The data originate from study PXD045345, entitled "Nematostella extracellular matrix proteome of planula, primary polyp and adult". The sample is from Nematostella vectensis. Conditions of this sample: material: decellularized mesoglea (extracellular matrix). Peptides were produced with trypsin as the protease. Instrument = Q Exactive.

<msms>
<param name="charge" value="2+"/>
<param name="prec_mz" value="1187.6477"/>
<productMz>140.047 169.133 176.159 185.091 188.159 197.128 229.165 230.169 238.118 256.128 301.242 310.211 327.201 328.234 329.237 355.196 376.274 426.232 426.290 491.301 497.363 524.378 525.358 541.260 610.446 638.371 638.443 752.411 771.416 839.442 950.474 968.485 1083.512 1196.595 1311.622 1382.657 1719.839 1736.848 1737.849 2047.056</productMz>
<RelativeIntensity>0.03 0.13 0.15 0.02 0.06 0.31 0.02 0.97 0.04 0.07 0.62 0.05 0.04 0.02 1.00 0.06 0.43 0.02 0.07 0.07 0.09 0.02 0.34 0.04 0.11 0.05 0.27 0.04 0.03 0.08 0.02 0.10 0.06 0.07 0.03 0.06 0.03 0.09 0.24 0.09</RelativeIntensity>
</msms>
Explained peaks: b1 at 329.24 | whole tag at 230.17 | a1 at 301.24 | y1 at 376.27 | b3 at 525.36 | internal PV at 197.13 | b4 at 638.44 | internal PV-CO at 169.13 | a4 at 610.45 | y6 at 968.49 | a3 at 497.36 | y14 at 1736.85 | y5 at 839.44 | y8 at 1196.60 | b2 at 426.29 | y2 at 491.30 | internal PSA at 256.13 | internal PSAV at 355.20 | y10 at 1382.66 | y7 at 1083.51 | internal PVI at 310.21 | y3 at 638.37 | internal PSAVAD at 541.26 | y4 at 752.41 | internal PSA-H2O at 238.12 | y9 at 1311.62 | internal PSAVA at 426.23 | internal PS at 185.09 | y6-H2O at 950.47
Peptide candidates:
1. [TMT6plex]-VPVIPSAVADLDESNFDK[TMT6plex]	confident, 99%
Mods: a TMT 6/10/11-plex tag on the N-terminus and a TMT 6/10/11-plex tag on K18; Monoisotopic mass: 2373.2833 Da; Mass error: -1.0 ppm; Explained intensity: 88%; Bond coverage: 14 of 17; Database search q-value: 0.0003; Protein match: protein disulfide-isomerase (NEMVEDRAFT_v1g239368, A7RMG9); Neutral mass: 2373.281 Da